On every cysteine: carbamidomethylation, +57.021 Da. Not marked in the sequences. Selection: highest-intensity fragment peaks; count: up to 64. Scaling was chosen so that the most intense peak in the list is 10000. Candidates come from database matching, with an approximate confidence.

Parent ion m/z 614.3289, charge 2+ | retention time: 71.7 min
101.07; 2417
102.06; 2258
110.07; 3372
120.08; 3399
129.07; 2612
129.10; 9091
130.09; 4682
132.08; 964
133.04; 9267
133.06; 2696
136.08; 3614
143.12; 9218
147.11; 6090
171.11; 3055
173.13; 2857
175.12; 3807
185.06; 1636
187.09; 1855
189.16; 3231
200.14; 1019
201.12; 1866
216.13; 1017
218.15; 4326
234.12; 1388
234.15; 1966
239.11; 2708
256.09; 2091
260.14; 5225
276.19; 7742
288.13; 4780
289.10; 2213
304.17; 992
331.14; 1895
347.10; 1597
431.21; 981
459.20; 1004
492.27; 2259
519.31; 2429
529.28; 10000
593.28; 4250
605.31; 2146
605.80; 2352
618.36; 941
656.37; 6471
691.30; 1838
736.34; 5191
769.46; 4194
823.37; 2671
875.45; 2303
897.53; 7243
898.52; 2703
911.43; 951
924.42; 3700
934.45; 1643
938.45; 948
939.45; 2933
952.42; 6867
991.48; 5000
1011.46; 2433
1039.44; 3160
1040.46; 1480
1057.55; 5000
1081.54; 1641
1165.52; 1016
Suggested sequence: GLCGAIHTSIAK (confident, 99%)
Molecular formula: C52H90N16O16S; Calculated mass: 1226.6441 Da; Precursor mass error: -0.7 ppm; Bonds covered: 7 of 11; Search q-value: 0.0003; Source protein: ATP synthase subunit gamma (ATP5C1, A0A8V0XSQ1); Protein positions: 103-114; Protein's organism: Gallus gallus; Measured neutral mass: 1226.643 Da; Stretches of unproven order: G1-L2, G4-A5, T8-I10
Explained peaks: immonium H (110.07), y1-H2O (129.10), y1-NH3 (130.09), immonium C(cam) (133.04), a2 (143.12), y1 (147.11), b2 (171.11), y2-H2O (200.14), y2-NH3 (201.12), y2 (218.15), int(CGA) (289.10), b3 (331.14), a5 (431.21), b5 (459.20), y5 (519.31), y10 2+ (529.28), y6 (656.37), y7 (769.46), y9 (897.53), y10 (1057.55), b11 (1081.54)

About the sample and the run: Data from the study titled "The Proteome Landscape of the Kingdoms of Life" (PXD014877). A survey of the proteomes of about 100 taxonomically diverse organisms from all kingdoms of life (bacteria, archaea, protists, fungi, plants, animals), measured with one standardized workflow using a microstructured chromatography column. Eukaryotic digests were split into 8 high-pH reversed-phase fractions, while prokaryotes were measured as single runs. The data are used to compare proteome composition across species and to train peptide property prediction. Conditions of this sample: organism: Gallus gallus; fraction: high-pH fraction 7. The digestion used trypsin. The spectra come from Q Exactive, and fragmentation was by HCD.